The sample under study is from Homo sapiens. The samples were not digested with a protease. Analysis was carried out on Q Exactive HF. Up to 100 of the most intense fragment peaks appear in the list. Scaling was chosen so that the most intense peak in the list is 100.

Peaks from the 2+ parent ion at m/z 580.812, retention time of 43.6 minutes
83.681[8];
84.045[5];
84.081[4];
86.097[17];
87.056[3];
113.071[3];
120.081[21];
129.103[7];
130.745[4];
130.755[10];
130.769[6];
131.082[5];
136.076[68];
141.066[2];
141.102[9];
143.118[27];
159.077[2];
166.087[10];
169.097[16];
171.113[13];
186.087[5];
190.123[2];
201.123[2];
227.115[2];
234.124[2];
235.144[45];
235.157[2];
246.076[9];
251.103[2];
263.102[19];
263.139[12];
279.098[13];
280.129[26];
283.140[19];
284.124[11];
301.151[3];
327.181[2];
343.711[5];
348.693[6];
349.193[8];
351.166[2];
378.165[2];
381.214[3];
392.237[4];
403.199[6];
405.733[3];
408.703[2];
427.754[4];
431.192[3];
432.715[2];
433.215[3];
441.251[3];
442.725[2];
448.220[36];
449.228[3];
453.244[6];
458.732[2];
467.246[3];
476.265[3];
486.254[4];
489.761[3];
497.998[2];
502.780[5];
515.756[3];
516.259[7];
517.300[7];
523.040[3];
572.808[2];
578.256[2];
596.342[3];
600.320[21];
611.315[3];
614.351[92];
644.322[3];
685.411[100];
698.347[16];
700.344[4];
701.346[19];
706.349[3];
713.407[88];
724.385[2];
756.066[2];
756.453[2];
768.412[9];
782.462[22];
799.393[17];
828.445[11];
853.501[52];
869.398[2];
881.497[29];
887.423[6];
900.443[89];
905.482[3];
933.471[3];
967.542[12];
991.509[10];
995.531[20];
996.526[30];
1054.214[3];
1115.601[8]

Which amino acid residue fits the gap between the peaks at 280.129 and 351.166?
The residue mass of alanine (A) is 71.037, which matches the gap of 71.037.

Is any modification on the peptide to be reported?
No, nothing to report.

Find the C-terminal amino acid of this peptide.
Phenylalanine [F].

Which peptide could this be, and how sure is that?
1) SRKNNIPANF (firm)

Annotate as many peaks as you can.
[(84.081, "imm. K-NH3"), (86.097, "imm. L/I"), (87.056, "imm. N"), (120.081, "imm. F"), (166.087, "y1"), (227.115, "b2-NH3"), (263.102, "y2-NH3"), (280.129, "y2"), (283.140, "internal PAN"), (348.693, "b6-NH3(2+)"), (351.166, "y3"), (405.733, "b7(2+)"), (431.192, "y4-NH3"), (441.251, "b8(2+)"), (448.220, "y4"), (489.761, "b9-NH3(2+)"), (600.320, "b5"), (685.411, "a6"), (713.407, "b6"), (853.501, "a8"), (881.497, "b8"), (967.542, "a9"), (995.531, "b9")]

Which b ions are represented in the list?
b5, b6, b7, b8 and b9.

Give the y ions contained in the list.
y1, y2, y3 and y4.